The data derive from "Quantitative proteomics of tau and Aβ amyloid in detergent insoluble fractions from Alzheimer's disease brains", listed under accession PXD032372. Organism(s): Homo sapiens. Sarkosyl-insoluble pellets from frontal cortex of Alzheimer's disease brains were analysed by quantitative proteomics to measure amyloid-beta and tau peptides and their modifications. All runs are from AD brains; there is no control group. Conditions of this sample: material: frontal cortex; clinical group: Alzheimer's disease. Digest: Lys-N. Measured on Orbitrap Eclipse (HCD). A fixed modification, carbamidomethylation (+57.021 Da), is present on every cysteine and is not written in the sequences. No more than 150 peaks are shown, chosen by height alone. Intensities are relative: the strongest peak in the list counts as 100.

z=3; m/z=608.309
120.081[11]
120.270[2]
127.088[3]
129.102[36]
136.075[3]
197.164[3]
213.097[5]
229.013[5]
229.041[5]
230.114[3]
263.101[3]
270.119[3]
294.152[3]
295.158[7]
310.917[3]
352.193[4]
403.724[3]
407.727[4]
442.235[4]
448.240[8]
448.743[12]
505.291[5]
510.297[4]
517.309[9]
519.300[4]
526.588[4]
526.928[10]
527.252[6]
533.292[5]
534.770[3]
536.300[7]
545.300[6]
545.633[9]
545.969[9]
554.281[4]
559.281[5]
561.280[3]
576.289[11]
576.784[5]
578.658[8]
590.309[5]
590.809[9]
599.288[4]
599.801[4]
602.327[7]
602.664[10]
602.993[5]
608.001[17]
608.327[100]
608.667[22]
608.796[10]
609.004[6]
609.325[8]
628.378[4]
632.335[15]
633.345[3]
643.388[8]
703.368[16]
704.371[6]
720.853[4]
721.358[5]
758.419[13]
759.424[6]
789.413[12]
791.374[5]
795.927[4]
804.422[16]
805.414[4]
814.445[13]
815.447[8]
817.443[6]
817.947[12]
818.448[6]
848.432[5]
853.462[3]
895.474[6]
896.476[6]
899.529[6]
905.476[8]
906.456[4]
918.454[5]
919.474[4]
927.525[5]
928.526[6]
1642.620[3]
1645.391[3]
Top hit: KLGVEFDETTADDRKV, fairly high, 90%
Formula: C78H127N21O29; Monoisotopic mass: 1821.9109 Da; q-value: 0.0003; Taxon: Homo sapiens; Precursor neutral mass: 1821.905 Da; Order not fixed by the main ion series: K1-L2, G3-D7, D13-V16
Peaks accounted for: 703.37 y6+; 804.42 y7+; 632.34 y5+; 789.41 b7+; 120.08 imm(F); 517.31 y4+; 905.48 y8+; 704.37 y6+ 13C; 791.37 y14++; 918.45 b8+; 352.19 y6++; 510.30 b5-NH3+